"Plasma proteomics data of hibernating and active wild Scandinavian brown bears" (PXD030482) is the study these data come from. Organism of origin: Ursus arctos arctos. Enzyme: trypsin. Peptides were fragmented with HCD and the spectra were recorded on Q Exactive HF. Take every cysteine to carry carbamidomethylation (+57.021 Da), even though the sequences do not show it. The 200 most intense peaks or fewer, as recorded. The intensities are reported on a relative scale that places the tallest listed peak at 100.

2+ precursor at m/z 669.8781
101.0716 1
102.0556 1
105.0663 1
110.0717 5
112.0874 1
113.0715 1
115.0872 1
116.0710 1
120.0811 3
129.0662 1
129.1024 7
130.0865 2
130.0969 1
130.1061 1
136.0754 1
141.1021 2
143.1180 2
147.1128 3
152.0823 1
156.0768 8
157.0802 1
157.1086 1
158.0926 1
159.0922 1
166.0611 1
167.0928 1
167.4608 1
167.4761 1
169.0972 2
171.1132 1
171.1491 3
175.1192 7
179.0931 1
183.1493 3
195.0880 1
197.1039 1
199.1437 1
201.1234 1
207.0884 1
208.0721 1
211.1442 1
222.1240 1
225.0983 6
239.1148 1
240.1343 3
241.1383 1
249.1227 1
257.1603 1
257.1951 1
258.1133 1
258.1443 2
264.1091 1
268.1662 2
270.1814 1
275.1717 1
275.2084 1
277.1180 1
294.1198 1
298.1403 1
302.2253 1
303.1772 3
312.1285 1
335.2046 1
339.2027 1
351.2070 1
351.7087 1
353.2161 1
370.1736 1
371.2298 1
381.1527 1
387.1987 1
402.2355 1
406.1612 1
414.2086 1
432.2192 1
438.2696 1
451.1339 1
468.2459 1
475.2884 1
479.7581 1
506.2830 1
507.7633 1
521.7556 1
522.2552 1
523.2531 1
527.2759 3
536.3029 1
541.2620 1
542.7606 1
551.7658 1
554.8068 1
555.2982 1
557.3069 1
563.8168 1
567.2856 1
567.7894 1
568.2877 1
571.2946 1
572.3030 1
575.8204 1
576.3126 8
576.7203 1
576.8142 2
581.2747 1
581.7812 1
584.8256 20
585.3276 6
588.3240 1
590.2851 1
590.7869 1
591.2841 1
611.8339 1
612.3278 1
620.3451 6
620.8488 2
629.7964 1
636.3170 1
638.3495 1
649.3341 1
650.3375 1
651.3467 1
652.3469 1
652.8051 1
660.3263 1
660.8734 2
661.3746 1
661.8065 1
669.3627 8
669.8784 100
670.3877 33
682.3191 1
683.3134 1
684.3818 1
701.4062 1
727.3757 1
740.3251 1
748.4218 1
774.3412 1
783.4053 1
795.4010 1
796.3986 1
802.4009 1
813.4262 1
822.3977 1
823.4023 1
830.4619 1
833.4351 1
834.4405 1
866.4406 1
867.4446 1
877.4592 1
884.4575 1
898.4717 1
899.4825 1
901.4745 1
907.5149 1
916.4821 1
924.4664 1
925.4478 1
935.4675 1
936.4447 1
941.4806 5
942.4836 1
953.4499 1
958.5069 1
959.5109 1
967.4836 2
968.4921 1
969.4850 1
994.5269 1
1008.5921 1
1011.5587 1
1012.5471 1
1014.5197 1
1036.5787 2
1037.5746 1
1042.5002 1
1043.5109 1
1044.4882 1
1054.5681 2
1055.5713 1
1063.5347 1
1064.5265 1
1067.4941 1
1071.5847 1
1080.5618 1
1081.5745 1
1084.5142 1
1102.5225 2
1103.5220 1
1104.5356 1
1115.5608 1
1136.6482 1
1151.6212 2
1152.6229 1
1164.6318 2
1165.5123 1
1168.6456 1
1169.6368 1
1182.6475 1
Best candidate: VAPLGAELREGAR
Estimated confidence: 99%
Mods: none | Formula: C57H99N19O18 | Cleavages seen: 10 of 12 | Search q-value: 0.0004
Fragment annotation: {"175.1192": "y(1)", "303.1772": "y(3)", "432.2192": "y(4)", "588.3240": "y(5)", "701.4062": "y(6)", "351.2070": "y(6)^2+", "958.5069": "y(9)", "479.7581": "y(9)^2+", "1071.5847": "y(10)", "536.3029": "y(10)^2+", "1168.6456": "y(11)", "584.8256": "y(11)^2+", "620.3451": "y(12)^2+", "171.1132": "b(2)", "268.1662": "b(3)", "438.2696": "b(5)", "638.3495": "b(7)", "1036.5787": "b(10)", "1164.6318": "b(12)", "157.1086": "y(1)-18", "158.0926": "y(1)-17", "414.2086": "y(4)-18", "571.2946": "y(5)-17", "684.3818": "y(6)-17", "813.4262": "y(7)-17", "884.4575": "y(8)-17", "941.4806": "y(9)-17", "1054.5681": "y(10)-17", "1151.6212": "y(11)-17", "575.8204": "y(11)-18^2+", "576.3126": "y(11)-17^2+", "611.8339": "y(12)-17^2+", "143.1180": "a(2)", "1136.6482": "a(12)", "660.8734": "p-18^2+", "669.8784": "p^2+", "101.0716": "int(GA-28)", "129.0662": "int(GA)", "141.1021": "int(AP-28)", "169.0972": "int(AP)", "183.1493": "int(PL-28)", "211.1442": "int(PL)", "339.2027": "int(APLG)", "468.2459": "int(PLGAE)", "102.0556": "imm. E", "112.0874": "imm. R-17", "351.7087": "y(6)^2+ isotope", "576.8142": "y(11)-17^2+ isotope", "585.3276": "y(11)^2+ isotope", "620.8488": "y(12)^2+ isotope", "661.3746": "p-18^2+ isotope", "942.4836": "y(9)-17 isotope", "959.5109": "y(9) isotope", "1037.5746": "b(10) isotope", "1055.5713": "y(10)-17 isotope", "1152.6229": "y(11)-17 isotope"}